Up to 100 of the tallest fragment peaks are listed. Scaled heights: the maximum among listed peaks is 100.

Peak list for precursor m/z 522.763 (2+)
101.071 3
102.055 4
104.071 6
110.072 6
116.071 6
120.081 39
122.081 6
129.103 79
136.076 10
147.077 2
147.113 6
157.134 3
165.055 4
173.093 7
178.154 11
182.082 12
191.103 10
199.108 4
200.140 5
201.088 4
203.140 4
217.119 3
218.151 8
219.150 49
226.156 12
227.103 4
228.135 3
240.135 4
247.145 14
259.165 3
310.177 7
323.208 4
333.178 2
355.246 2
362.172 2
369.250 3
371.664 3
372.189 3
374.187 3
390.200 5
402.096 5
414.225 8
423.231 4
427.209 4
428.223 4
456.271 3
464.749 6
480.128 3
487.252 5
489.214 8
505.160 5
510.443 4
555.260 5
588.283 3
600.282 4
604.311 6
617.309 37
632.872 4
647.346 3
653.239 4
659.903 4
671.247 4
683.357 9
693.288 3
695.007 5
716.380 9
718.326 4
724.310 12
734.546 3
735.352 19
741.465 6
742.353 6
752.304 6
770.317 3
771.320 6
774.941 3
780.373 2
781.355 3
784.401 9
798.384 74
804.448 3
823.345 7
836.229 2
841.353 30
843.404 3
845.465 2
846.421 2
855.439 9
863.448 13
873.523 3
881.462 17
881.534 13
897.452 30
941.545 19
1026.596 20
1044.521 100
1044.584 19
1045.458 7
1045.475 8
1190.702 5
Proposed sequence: FVDKNMKY
Certainty: firm, 99%
Mods: none; Elemental formula: C48H73N11O13S; Calculated monoisotopic mass: 1043.5110 Da; Intensity explained: 41%; Cleavages seen: 7 of 7; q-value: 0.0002; Protein: Baculoviral IAP repeat-containing protein 2 (BIRC2, Q13490); Residues: 540-547; Observed mass: 1043.511 Da; Order not fixed by the main ion series: none
Interpreted peaks: 120.08 is Imm-F, 136.08 is Imm-Y, 182.08 is y1, 219.15 is a2, 247.15 is b2, 310.18 is y2, 362.17 is b3, 374.19 is internal KNM, 489.21 is internal DKNM, 555.26 is y4, 604.31 is b5, 683.36 is y5, 718.33 is b6-NH3, 735.35 is b6, 780.37 is y6-H2O, 781.36 is y6-NH3, 798.38 is y6, 846.42 is b7-NH3, 863.45 is b7, 897.45 is y7, 1044.52 is prec

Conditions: Source species: Homo sapiens. Sample conditions: strain: HCT116; material: colon cancer cells. Enzyme: none (no digestion step). MS/MS acquired on Orbitrap Fusion Lumos.